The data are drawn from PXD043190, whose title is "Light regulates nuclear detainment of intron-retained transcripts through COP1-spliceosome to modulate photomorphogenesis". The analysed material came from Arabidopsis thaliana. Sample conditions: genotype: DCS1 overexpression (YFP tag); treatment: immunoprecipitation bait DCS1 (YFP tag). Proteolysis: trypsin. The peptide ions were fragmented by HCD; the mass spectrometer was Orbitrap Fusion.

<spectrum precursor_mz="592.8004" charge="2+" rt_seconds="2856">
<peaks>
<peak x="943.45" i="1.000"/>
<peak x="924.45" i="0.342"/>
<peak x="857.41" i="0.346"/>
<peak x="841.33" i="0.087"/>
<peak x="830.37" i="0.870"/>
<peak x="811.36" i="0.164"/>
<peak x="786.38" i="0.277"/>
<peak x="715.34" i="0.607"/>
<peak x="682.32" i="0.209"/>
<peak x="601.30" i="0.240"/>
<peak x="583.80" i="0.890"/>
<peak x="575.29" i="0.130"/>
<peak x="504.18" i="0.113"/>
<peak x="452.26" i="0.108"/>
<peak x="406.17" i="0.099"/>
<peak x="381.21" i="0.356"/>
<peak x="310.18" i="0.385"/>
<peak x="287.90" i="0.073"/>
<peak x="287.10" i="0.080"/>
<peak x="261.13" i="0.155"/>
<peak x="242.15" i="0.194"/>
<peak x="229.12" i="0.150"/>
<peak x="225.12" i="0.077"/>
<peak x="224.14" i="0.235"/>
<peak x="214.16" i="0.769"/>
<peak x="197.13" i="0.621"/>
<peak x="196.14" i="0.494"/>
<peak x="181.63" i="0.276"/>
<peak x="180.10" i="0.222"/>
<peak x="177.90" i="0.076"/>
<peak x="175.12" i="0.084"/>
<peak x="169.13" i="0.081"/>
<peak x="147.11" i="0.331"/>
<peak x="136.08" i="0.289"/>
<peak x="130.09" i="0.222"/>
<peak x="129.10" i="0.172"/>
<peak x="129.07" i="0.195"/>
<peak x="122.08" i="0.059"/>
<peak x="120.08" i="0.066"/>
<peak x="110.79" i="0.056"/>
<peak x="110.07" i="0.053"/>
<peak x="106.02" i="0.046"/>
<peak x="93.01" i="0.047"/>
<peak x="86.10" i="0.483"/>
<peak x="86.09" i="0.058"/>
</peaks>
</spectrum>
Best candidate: QILDNGYAYK
Est. probability: 0.99
Alternatives: nothing close
Molecular formula: C54H81N13O17
Error: -0.9 ppm
Bond coverage: 7 of 9
Measured neutral mass: 1183.586 Da
What each peak is: {"L/I immonium": 86.10, "y1-18": 129.10, "y1-17": 130.09, "Y immonium": 136.08, "y1": 147.11, "a2": 214.16, "b2-18": 224.14, "b2-17": 225.12, "int(LD)": 229.12, "b2": 242.15, "int(DNG)": 287.10, "y2": 310.18, "y3": 381.21, "int(NGYA)": 406.17, "p-18^2": 583.80, "y5": 601.30, "y6": 715.34, "b7-18": 786.38, "y7": 830.37, "b8-18": 857.41, "y8": 943.45}